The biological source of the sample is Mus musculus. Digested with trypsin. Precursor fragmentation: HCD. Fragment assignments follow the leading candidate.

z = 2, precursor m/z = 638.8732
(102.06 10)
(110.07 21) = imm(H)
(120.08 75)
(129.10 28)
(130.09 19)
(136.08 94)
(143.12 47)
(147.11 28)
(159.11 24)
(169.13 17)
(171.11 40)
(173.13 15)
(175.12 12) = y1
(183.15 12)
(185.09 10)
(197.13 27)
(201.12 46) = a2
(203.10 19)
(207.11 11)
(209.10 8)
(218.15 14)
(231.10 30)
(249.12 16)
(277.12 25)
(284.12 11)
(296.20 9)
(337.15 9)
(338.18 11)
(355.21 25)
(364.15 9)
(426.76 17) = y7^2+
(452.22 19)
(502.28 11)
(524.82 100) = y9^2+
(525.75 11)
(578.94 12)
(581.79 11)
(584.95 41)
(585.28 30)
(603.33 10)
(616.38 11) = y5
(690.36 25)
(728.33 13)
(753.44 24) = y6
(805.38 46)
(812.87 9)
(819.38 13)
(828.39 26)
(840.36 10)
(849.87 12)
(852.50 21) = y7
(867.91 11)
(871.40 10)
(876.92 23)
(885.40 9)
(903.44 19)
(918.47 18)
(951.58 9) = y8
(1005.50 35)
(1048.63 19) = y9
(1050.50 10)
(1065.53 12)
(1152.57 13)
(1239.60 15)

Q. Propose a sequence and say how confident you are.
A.
1. DIPVVHQLLSR 99%

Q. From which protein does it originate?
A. Glycylpeptide N-tetradecanoyltransferase 1 (Nmt1, O70310), residues 345 to 355.

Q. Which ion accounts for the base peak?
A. That's y9^2+ at m/z 524.82, in other words the last 9 residues (PVVHQLLSR), charge 2+.

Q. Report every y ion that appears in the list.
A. y1, y5, y6, y7, y8 and y9.

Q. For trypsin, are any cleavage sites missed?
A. No missed cleavages.